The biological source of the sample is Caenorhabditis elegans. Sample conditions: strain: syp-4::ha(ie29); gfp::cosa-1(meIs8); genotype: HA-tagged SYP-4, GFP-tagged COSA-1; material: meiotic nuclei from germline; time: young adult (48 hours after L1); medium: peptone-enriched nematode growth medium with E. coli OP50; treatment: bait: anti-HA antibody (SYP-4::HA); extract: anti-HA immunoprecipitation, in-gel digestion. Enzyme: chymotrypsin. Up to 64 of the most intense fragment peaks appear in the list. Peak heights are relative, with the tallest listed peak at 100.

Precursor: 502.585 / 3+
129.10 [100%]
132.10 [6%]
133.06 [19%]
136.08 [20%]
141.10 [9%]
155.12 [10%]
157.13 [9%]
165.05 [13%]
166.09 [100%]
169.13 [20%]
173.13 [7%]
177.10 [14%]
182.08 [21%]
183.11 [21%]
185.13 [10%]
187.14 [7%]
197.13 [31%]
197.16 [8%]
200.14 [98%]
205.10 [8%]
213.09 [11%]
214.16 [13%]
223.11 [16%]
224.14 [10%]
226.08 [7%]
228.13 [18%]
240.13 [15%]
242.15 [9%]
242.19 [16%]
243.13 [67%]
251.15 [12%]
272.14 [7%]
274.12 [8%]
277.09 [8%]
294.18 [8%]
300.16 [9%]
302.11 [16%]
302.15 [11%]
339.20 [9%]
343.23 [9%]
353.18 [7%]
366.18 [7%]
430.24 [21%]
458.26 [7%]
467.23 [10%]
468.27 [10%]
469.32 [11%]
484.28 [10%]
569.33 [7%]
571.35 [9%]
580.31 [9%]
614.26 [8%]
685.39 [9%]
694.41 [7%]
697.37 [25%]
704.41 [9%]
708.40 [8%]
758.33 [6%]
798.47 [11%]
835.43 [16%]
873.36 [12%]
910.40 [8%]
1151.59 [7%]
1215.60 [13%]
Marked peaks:
| m/z | ion |
|---|---|
| 166.09 | y1 |
| 223.11 | y2 |
| 228.13 | b2 |
| 469.32 | b4 |
| 685.39 | b6 |
| 798.47 | b7 |
| 468.27 | b8(2+) |
| 205.10 | y2-18 |
| 339.20 | b3-17 |
| 1151.59 | b10-18 |
| 200.14 | a2 |
| 343.23 | int(KIT) |
| 366.18 | int(DLH) |
| 458.26 | int(KITD) |
| 467.23 | int(TDLH) |
ID: NIKITDLHM[Oxidation]SNGF
Estimated confidence: near certain, 99%
Modifications: oxidation on M9; Molecular formula: C65H104N18O21S; Monoisotopic mass: 1504.7344 Da; Backbone bonds with an ion: 7 of 12; Taxon: Caenorhabditis elegans